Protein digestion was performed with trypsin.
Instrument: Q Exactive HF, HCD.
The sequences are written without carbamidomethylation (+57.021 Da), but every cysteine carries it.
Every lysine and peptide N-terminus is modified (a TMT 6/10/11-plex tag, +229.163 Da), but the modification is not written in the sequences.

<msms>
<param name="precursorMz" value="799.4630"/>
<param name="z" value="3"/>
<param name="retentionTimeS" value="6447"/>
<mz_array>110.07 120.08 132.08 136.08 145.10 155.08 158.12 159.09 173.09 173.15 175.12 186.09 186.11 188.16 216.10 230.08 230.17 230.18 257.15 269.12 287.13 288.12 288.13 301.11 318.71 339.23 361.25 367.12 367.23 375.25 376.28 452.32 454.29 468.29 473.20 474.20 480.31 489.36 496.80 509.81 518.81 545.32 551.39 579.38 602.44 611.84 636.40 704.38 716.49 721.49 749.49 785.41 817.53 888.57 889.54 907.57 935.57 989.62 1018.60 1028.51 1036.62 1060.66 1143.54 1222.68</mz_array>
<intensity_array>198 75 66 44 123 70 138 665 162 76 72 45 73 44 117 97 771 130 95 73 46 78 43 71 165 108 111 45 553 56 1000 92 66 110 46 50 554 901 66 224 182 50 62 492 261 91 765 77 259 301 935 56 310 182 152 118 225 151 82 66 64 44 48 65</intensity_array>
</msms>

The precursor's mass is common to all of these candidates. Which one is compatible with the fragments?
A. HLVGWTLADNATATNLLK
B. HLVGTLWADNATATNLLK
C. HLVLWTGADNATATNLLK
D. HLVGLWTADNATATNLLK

D fits best.

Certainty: 99%
Ion assignments: 376.28 -> y1, 489.36 -> y2, 602.44 -> y3, 716.49 -> y4, 817.53 -> y5, 888.57 -> y6, 989.62 -> y7, 1060.66 -> y8, 367.23 -> b1, 480.31 -> b2, 579.38 -> b3, 636.40 -> b4, 318.71 -> b4++, 749.49 -> b5, 375.25 -> b5++, 935.57 -> b6, 468.29 -> b6++, 1036.62 -> b7, 518.81 -> b7++, 1222.68 -> b9, 611.84 -> b9++, 704.38 -> b11++, 1018.60 -> b7-H2O, 509.81 -> b7-H2O++, 545.32 -> b8-H2O++, 339.23 -> a1, 452.32 -> a2, 551.39 -> a3, 721.49 -> a5, 907.57 -> a6, 145.10 -> internal TA-CO, 155.08 -> internal TA-H2O, 173.09 -> internal TA, 186.09 -> internal NA, 216.10 -> internal TN, 230.08 -> internal DN, 269.12 -> internal NAT-H2O, 287.13 -> internal NAT, 288.12 -> internal TAD, 288.13 -> internal WT, 301.11 -> internal ADN, 474.20 -> internal WTAD, 110.07 -> imm. H, 159.09 -> imm. W, 230.17 -> intact tag